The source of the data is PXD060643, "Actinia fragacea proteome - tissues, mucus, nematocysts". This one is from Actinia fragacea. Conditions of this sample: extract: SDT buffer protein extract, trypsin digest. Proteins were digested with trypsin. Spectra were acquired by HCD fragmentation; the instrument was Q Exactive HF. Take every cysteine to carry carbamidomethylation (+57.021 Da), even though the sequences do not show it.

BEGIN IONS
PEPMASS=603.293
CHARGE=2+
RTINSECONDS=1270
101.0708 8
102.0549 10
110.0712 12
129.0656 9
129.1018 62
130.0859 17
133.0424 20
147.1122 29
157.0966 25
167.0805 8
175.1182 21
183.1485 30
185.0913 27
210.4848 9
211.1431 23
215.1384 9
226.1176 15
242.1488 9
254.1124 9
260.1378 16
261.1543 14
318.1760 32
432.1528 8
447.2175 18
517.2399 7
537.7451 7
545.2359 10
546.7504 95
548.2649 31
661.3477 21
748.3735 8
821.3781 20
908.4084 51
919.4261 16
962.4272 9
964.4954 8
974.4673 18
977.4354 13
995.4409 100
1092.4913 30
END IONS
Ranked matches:
- LPSSCLTEGNK (99%)
Modifications: only the fixed ones
Calculated mass: 1204.5758 Da
Intensity explained: 81%
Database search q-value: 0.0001
Source protein: Sushi, von Willebrand factor type A, EGF and pentraxin domain-containing protein 1-like (LOC116304347, A0A6P8IUS3)
Residues: 359-369
Measured neutral mass: 1204.571 Da
Residues the ladder does not order: none
Explained peaks:
102.05: Imm-E
129.10: y1-18
130.09: y1-17
133.04: Imm-C(cam)
147.11: y1
157.10: int PS-28
167.08: int PS-18
183.15: a2
185.09: int PS
211.14: b2
215.14: int LT
261.15: y2
318.18: y3
432.15: int PSSC
447.22: y4
517.24: a5
537.75: y10-18^2+
545.24: b5
546.75: y10^2+
548.26: y5
661.35: y6
821.38: y7
908.41: y8
977.44: y9-18
995.44: y9
1092.49: y10